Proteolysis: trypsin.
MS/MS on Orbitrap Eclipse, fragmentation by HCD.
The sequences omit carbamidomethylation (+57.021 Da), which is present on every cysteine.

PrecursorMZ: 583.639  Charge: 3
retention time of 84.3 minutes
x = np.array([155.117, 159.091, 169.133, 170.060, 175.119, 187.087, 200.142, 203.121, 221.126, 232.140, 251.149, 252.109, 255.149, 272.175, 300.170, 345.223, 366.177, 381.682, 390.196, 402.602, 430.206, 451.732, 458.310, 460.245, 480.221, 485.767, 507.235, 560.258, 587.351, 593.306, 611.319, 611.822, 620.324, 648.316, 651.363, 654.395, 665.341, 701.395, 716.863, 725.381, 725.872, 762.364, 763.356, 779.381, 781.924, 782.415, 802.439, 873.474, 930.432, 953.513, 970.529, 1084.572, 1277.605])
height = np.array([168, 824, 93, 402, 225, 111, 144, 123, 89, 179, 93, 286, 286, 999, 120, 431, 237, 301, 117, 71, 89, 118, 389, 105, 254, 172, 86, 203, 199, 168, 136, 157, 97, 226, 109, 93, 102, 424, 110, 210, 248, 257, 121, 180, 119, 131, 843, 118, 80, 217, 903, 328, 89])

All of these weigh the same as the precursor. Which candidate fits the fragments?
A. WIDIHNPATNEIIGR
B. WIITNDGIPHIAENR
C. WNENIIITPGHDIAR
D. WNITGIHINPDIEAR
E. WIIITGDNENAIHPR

It is A, WIDIHNPATNEIIGR. Counting the matched b and y ions gives 18 for A, 4 for B, 3 for C, 2 for D and 5 for E.

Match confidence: 0.99
Peak annotations:
a2: 272.18
y9: 970.53
y7: 802.44
immonium W: 159.09
y3: 345.22
y6: 701.40
y4: 458.31
y10: 1084.57
b6-NH3++: 381.68
int. HN: 252.11
b6-NH3: 762.36
int. DIHN: 480.22
int. DIH: 366.18
y1: 175.12
y9-NH3: 953.51
y13++: 725.38
y5: 587.35
b6: 779.38
y2: 232.14
y9++: 485.77
y11++ isotope: 611.82
y11++: 611.32
b2: 300.17
y14++: 781.92
y8: 873.47
b6++: 390.20
y13-NH3++: 716.86
b5: 665.34
int. IH: 251.15
b7-NH3++: 430.21